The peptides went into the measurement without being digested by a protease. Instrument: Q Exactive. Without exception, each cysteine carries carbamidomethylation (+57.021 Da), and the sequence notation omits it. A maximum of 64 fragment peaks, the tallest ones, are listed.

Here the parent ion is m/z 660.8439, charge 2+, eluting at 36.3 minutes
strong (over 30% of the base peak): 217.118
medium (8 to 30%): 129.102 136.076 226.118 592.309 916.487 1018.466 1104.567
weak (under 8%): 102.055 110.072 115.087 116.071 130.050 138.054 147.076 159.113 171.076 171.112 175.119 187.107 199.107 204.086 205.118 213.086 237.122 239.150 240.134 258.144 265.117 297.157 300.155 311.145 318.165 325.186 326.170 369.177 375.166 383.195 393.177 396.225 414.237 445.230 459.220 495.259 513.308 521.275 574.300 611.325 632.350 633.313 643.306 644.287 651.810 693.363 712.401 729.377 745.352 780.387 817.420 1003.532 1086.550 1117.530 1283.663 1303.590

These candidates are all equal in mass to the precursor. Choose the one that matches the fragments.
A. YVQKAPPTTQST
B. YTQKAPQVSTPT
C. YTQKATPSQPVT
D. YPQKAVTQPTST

Candidate B, YTQKAPQVSTPT. The number of matched b and y ions is 0 for A, 10 for B, 6 for C and 1 for D.

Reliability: 99%
Interpreted peaks: {"217.118": "y2", "592.309": "b5", "1104.567": "b10", "916.487": "b8", "226.118": "int(PQ)", "136.076": "immonium Y", "199.107": "y2-H2O", "318.165": "y3", "574.300": "b5-H2O", "187.107": "int(VS)", "325.186": "int(PQV)", "1086.550": "b10-H2O", "237.122": "a2", "521.275": "b4", "817.420": "b7", "729.377": "y7", "375.166": "b3-H2O", "396.225": "int(APQV)", "300.155": "y3-H2O", "265.117": "b2", "393.177": "b3", "102.055": "y1-H2O", "297.157": "int(APQ)", "159.113": "int(VS-CO)"}